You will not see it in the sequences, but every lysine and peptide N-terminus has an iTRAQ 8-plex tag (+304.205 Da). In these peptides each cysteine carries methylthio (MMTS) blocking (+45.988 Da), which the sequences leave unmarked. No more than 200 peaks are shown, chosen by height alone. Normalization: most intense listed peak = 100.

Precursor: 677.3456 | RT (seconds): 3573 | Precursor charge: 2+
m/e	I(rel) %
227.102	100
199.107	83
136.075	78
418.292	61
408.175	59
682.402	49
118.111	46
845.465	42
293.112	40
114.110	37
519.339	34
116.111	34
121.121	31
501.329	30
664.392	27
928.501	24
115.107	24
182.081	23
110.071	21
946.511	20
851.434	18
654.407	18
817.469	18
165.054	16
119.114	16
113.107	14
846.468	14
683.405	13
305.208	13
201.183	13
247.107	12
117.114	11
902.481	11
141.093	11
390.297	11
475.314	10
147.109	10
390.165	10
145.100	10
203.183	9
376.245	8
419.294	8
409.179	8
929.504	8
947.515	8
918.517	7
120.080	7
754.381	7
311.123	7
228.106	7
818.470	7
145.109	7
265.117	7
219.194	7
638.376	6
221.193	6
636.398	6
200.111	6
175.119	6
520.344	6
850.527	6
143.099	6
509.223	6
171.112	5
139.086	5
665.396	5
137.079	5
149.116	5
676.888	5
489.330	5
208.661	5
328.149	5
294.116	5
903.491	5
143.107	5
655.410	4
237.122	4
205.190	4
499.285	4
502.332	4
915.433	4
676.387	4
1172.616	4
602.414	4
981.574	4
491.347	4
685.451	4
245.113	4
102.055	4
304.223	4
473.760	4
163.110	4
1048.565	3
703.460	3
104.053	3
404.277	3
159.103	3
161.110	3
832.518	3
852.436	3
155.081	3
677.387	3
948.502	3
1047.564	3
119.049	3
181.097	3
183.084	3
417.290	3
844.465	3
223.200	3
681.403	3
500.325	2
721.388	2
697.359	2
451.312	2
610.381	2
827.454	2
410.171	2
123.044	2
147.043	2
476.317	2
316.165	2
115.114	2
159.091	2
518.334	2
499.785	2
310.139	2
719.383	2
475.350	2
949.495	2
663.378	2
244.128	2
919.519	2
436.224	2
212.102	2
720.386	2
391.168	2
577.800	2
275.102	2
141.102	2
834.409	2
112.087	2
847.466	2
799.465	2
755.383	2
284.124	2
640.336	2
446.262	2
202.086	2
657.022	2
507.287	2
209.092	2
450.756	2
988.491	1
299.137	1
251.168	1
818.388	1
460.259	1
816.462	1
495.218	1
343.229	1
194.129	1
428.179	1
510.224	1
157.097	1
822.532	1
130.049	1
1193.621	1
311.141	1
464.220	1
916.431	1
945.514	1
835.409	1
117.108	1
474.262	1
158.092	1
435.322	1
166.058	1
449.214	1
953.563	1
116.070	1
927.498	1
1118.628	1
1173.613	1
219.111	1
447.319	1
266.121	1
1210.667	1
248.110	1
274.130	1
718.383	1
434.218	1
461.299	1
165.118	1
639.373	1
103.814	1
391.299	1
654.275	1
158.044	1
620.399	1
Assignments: 182.08: y1; 311.12: y2; 408.18: y3; 509.22: y4; 418.29: b1; 519.34: b2; 682.40: b3; 845.47: b4; 946.51: b5; 1172.62: b7; 293.11: y2-H2O; 390.17: y3-H2O; 654.28: y5-H2O; 501.33: b2-H2O; 664.39: b3-H2O; 827.45: b4-H2O; 928.50: b5-H2O; 390.30: a1; 491.35: a2; 654.41: a3; 817.47: a4; 918.52: a5; 171.11: internal TP-CO; 181.10: internal TP-H2O; 199.11: internal TP; 209.09: internal PE-H2O; 227.10: internal PE; 237.12: internal TY-CO; 247.11: internal TY-H2O; 265.12: internal TY; 310.14: internal TPE-H2O; 328.15: internal TPE; 410.17: internal TYY-H2O; 428.18: internal TYY; 102.06: imm(E); 136.08: imm(Y); 113.11: reporter; 114.11: reporter; 115.11: reporter; 115.11: reporter; 116.11: reporter; 117.11: reporter; 117.11: reporter; 118.11: reporter; 119.11: reporter; 121.12: reporter; 137.08: imm(Y) M+1; 183.08: y1 M+1; 200.11: internal TP M+1; 228.11: internal PE M+1; 248.11: internal TY-H2O M+1; 266.12: internal TY M+1; 294.12: y2-H2O M+1; 391.17: y3-H2O M+1; 391.30: a1 M+1; 409.18: y3 M+1; 419.29: b1 M+1; 502.33: b2-H2O M+1; 510.22: y4 M+1; 520.34: b2 M+1; 655.41: a3 M+1; 665.40: b3-H2O M+1; 683.41: b3 M+1; 818.47: a4 M+1; 846.47: b4 M+1; 847.47: b4 M+2; 919.52: a5 M+1; 929.50: b5-H2O M+1; 947.52: b5 M+1; 1173.61: b7 M+1
Top candidate: LTYYTPEY
Est. probability: 99%
Other possibilities: none
Elemental formula: C58[13C]7H92N11[15N]O19
Calculated monoisotopic mass: 1352.6807 Da
Cleavages seen: 7 of 7
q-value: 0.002
Precursor neutral mass: 1352.677 Da
Order not fixed by the main ion series: none

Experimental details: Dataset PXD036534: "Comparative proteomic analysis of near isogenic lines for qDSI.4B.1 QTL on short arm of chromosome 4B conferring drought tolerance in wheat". The sample originates from Triticum aestivum. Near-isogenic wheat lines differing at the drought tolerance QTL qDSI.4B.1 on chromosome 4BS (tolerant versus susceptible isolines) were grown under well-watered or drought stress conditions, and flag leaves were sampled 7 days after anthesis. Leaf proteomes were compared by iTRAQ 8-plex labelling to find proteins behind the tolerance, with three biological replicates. Experimental condition: strain: near-isogenic line pair qDSI.4B.1-8; material: flag leaf; time: 7 days after anthesis; fraction: 8. Protein digestion was performed with trypsin. Tandem mass spectra were obtained on Q Exactive HF.